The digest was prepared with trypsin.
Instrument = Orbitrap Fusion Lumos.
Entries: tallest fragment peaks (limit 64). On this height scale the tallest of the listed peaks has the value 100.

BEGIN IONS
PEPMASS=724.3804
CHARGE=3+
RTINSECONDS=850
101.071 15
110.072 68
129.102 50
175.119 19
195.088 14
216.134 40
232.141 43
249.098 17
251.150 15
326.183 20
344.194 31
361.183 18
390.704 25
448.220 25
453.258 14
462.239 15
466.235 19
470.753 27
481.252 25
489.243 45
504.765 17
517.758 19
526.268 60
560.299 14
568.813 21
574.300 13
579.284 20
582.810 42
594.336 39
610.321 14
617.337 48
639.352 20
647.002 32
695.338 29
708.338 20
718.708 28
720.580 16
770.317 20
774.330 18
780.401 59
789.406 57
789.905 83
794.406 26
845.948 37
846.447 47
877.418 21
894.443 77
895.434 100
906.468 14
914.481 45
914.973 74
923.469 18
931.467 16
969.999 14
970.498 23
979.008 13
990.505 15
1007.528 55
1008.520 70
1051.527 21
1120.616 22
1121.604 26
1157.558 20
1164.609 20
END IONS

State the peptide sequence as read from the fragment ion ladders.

Precursor at m/z 724.3804 and 3+, hence neutral mass 2170.119 Da.

y-ion series, C-terminus onward, starting at 19.018 (water plus a proton):
y1 175.119: +156.101 = R
y2 232.141: +57.022 = G
y3 361.183: +129.042 = E
y4 489.243: +128.060 = Q
y5 617.337: +128.094 = K
y6 780.401: +163.064 = Y
y7 894.443: +114.042 = N
y8 1007.528: +113.085 = L/I
y9 1120.616: +113.088 = L/I
Step from the last y ion to MH+: 1050.51 = unidentified residues

b ions, from the N-terminus, starting at a proton (1.007):
b2 216.134: +215.127 = a gap (could be K + S, in either order)
b3 344.194: +128.060 = Q
b4 481.252: +137.058 = H
b5 594.336: +113.084 = L/I
b? 923.469: +329.133 = unidentified residues
b? 1051.527: +128.058 = Q
b? 1164.609: +113.082 = L/I

That gives [215.127]QHL[329.133]QLLNYKQEGR; these steps do not settle the rest. I and L are not distinguished.

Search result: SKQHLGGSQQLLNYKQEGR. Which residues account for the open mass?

SK accounts for the 215.127 gap (calc. 215.127).
GGSQ accounts for the 329.133 gap (calc. 329.134).
Total: 2170.124 Da calculated, 2170.119 Da from the precursor.

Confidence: 99%
Matched peaks: 175.119 y1+, 232.141 y2+, 361.183 y3+, 489.243 y4+, 617.337 y5+, 780.401 y6+, 390.704 y6++, 894.443 y7+, 1007.528 y8+, 1120.616 y9+, 789.406 y14++, 845.948 y15++, 914.481 y16++, 216.134 b2+, 344.194 b3+, 481.252 b4+, 594.336 b5+, 326.183 b6++, 923.469 b9+, 462.239 b9++, 1051.527 b10+, 526.268 b10++, 1164.609 b11+, 582.810 b11++, 639.352 b12++, 970.498 b17++, 877.418 y7-NH3+, 990.505 y8-NH3+, 969.999 y17-NH3++, 517.758 b10-NH3++, 574.300 b11-NH3++, 453.258 a4+, 718.708 parent-NH3+++, 251.150 internal HL, 101.071 Q immonium, 110.072 H immonium, 789.905 y14++ 13C, 846.447 y15++ 13C